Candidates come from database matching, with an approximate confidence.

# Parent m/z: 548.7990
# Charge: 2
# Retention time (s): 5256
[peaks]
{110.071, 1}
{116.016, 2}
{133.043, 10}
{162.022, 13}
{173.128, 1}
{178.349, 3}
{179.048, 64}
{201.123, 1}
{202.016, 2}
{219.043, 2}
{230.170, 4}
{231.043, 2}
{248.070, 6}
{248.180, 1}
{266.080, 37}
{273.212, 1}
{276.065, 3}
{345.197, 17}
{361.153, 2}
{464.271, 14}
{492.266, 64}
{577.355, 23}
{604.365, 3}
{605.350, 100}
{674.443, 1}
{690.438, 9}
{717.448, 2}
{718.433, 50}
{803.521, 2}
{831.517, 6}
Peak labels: {"imm(C(cam))": 133.043, "internal-LS-CO": 173.128, "y1": 179.048, "internal-LS": 201.123, "intact tag": 230.170, "y2-H2O": 248.070, "y2": 266.080, "b1": 345.197, "y3-H2O": 361.153, "a2": 464.271, "b2": 492.266, "a3": 577.355, "b3": 605.350, "a4": 690.438, "b4": 718.433, "a5": 803.521, "b5": 831.517}
Best candidate: [+229.1629]-DFIILSC[+57.0215] (0.99)
Modified residues: a TMT 6/10/11-plex tag on the N-terminus and carbamidomethylation on C7 | Molecular formula: C47[13C]4H82N9[15N]O14S | Calculated mass: 1095.5837 Da | Precursor mass error: -0.3 ppm | Intensity explained: 92% | Bond coverage: 6 of 6 | Termini: one end was not made by the enzyme | Stretches of unproven order: none

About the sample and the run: Species in the dataset: Homo sapiens and Mus musculus. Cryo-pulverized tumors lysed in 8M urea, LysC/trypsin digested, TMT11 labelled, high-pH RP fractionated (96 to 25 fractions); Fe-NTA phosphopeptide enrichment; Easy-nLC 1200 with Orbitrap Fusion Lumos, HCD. Experimental condition: material: patient-derived xenograft tumor; clinical group: ER-positive breast cancer; fraction: 04. Digestion was done with trypsin. The spectra were recorded with HCD fragmentation.